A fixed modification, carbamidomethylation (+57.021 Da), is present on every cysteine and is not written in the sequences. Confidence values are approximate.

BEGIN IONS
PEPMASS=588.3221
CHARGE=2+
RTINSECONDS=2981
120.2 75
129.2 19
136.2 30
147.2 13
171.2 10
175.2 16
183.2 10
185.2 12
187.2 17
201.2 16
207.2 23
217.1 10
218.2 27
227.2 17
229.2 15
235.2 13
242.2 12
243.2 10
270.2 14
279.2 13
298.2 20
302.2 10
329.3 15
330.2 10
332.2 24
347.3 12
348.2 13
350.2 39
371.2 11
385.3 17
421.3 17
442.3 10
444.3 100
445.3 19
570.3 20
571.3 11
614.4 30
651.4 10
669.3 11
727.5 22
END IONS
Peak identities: 147.2 (y1) | 218.2 (y2) | 347.3 (y3) | 444.3 (y4) | 614.4 (y6) | 727.5 (y7) | 235.2 (b2) | 350.2 (b3) | 129.2 (y1-H2O) | 201.2 (y2-NH3) | 329.3 (y3-H2O) | 217.1 (b2-H2O) | 332.2 (b3-H2O) | 207.2 (a2) | 421.3 (a4) | 445.3 (y4 13C)
Peptide: FSDVIGIPEAK
Match confidence: high, 99%
Molecular formula: C54H86N12O17
Backbone bonds with an ion: 8 of 10
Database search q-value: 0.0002
Taxon: Trypanosoma brucei

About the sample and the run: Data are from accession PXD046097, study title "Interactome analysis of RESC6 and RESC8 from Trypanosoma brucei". The biological source of the sample is Trypanosoma brucei. Digestion was done with trypsin. Fragment spectra were generated by HCD and measured on Orbitrap Fusion Lumos. Fragment masses are of low resolution, good to about 0.5 m/z.